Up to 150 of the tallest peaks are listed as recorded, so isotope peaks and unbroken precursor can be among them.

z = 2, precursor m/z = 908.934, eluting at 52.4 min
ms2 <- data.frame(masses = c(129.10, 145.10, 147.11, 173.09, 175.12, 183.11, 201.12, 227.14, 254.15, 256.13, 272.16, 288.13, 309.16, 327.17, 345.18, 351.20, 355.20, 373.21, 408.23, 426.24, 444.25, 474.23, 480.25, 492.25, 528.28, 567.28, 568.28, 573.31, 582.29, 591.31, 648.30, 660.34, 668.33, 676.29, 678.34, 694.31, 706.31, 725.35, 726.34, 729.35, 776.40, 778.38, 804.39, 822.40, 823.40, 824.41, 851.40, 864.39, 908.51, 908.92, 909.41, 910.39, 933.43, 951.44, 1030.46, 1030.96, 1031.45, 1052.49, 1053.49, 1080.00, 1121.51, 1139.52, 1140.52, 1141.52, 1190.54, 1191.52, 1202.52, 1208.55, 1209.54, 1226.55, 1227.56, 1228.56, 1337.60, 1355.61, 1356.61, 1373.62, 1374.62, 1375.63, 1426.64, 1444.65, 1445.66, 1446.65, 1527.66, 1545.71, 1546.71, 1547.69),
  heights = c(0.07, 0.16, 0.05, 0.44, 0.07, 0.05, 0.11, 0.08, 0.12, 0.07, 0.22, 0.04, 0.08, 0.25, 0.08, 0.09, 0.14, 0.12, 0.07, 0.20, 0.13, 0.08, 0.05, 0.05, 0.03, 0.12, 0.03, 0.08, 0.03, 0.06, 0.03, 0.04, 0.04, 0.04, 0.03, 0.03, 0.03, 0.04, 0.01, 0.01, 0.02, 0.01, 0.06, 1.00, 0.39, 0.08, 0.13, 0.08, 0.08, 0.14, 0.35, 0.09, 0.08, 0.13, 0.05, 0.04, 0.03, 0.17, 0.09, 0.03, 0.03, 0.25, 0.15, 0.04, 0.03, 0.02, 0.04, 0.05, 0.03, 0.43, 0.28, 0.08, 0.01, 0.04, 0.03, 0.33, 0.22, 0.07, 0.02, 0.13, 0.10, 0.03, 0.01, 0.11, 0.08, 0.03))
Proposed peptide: TAVTAFSSTEPGTSEGFK
Confidence: confident
Elemental formula: C79H121N19O30
Calculated monoisotopic mass: 1815.8527 Da
Bonds covered: 15 of 17
Protein: Proline-rich coiled-coil 2B (Prrc2b, F8WHT3)
Position in protein: 1650-1667
Species: Mus musculus
Precursor neutral mass: 1815.853 Da
Order not shown by the fragments: T1-A2, G16-F17
Explained peaks: 129.10 is y1-H2O | 145.10 is a2 | 147.11 is y1 | 173.09 is b2 | 183.11 is VT-H2O internal | 201.12 is VT internal | 254.15 is b3-H2O | 256.13 is PGT internal | 272.16 is b3 | 351.20 is y3 | 355.20 is b4-H2O | 373.21 is b4 | 426.24 is b5-H2O | 444.25 is b5 | 480.25 is y4 | 567.28 is y5 | 568.28 is y5 13C | 573.31 is b6-H2O | 591.31 is b6 | 660.34 is b7-H2O | 668.33 is y6 | 678.34 is b7 | 725.35 is y7 | 726.34 is y7 13C | 804.39 is y8-H2O | 822.40 is y8 | 823.40 is y8 13C | 824.41 is y8 13C2 | 933.43 is y9-H2O | 951.44 is y9 | 1052.49 is y10 | 1053.49 is y10 13C | 1121.51 is y11-H2O | 1139.52 is y11 | 1140.52 is y11 13C | 1141.52 is y11 13C2 | 1208.55 is y12-H2O | 1226.55 is y12 | 1227.56 is y12 13C | 1228.56 is y12 13C2 | 1355.61 is y13-H2O | 1356.61 is y13-H2O 13C | 1373.62 is y13 | 1374.62 is y13 13C | 1375.63 is y13 13C2 | 1426.64 is y14-H2O | 1444.65 is y14 | 1445.66 is y14 13C | 1545.71 is y15 | 1546.71 is y15 13C

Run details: Origin (species): Mus musculus. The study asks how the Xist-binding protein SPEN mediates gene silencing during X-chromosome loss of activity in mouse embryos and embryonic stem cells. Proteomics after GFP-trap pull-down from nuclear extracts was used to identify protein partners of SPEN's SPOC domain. Conditions of this sample: material: nuclear extract; extract: GFP-trap immunoprecipitate. Peptides were produced with trypsin as the protease. Acquisition details: instrument Q Exactive HF-X, fragmentation HCD.